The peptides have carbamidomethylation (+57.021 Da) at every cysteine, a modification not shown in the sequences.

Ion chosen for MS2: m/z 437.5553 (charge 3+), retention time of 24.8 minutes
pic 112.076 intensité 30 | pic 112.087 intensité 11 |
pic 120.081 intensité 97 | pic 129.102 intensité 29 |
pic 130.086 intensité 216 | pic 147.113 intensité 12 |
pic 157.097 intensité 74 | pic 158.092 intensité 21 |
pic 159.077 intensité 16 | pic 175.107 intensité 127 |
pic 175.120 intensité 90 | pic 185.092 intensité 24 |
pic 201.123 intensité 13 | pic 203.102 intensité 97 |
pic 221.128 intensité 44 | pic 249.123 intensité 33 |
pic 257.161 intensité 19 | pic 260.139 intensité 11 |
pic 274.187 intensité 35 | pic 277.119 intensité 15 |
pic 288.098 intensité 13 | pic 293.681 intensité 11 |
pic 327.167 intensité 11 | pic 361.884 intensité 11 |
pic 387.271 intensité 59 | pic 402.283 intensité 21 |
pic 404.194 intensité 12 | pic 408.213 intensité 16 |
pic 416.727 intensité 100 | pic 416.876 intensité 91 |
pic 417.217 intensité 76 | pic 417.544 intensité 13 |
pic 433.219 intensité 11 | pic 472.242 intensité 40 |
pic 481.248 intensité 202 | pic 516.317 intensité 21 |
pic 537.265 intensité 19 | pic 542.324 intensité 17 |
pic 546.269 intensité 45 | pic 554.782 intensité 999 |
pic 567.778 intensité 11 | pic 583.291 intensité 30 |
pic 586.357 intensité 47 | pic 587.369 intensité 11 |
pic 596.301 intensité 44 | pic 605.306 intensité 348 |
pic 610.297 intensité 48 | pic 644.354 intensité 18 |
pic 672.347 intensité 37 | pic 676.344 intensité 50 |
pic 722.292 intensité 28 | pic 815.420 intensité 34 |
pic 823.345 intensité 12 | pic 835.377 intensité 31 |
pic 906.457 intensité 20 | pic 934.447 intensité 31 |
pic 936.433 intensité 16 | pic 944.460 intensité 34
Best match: TTFERCELVR (confidence 0.99)
Mods: only the fixed ones
Molecular formula: C55H91N17O18S
Calculated monoisotopic mass: 1309.6449 Da
Precursor error: -0.6 ppm
Explained intensity: 72%
Cleavages seen: 9 of 9
Precursor neutral mass: 1309.644 Da
Matched peaks: Imm-R-NH3 (112.087), Imm-F (120.081), y1-NH3 (158.092), a2 (175.107), y1 (175.120), b2-H2O (185.092), b2 (203.102), TF-CO internal (221.128), TF internal (249.123), y2-NH3 (257.161), y2 (274.187), FE internal (277.119), y3 (387.271), y6-NH3(2+) (408.213), y6(2+) (416.727), FER internal (433.219), y7-H2O(2+) (472.242), y7(2+) (481.248), y4 (516.317), y8-NH3(2+) (546.269), y8(2+) (554.782), y9-H2O(2+) (596.301), y9(2+) (605.306), y5 (676.344), y6-NH3 (815.420), y7-NH3 (944.460)

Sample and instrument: Conditions of this sample: run type: standard. The peptide ions were fragmented by HCD. Material: synthetic peptides.